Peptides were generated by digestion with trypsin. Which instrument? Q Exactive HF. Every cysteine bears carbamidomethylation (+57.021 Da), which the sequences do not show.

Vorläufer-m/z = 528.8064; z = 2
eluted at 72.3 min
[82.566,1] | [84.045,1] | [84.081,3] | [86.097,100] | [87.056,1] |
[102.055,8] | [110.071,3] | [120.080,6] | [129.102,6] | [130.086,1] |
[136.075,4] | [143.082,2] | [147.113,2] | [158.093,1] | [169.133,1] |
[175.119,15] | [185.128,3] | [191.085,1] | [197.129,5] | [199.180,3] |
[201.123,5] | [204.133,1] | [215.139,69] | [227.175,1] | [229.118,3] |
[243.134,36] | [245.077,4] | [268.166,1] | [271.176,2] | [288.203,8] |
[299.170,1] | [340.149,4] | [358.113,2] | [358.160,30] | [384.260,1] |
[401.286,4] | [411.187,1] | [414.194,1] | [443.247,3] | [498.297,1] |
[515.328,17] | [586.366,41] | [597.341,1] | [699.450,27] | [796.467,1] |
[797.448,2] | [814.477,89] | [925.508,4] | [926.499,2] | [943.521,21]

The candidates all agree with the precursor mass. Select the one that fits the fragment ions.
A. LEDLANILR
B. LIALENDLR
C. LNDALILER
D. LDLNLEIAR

Option A: LEDLANILR.

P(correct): 99%
Assigned peaks: 175.119 -> y1 | 288.203 -> y2 | 401.286 -> y3 | 515.328 -> y4 | 586.366 -> y5 | 699.450 -> y6 | 814.477 -> y7 | 943.521 -> y8 | 243.134 -> b2 | 358.160 -> b3 | 158.093 -> y1-17 | 271.176 -> y2-17 | 384.260 -> y3-17 | 498.297 -> y4-17 | 796.467 -> y7-18 | 797.448 -> y7-17 | 925.508 -> y8-18 | 926.499 -> y8-17 | 340.149 -> b3-18 | 215.139 -> a2 | 185.128 -> LA internal | 199.180 -> IL-28 internal | 201.123 -> DL-28 internal | 227.175 -> IL internal | 229.118 -> DL internal | 245.077 -> ED internal | 299.170 -> LAN internal | 84.045 -> immonium E-18 | 86.097 -> immonium L/I | 87.056 -> immonium N | 102.055 -> immonium E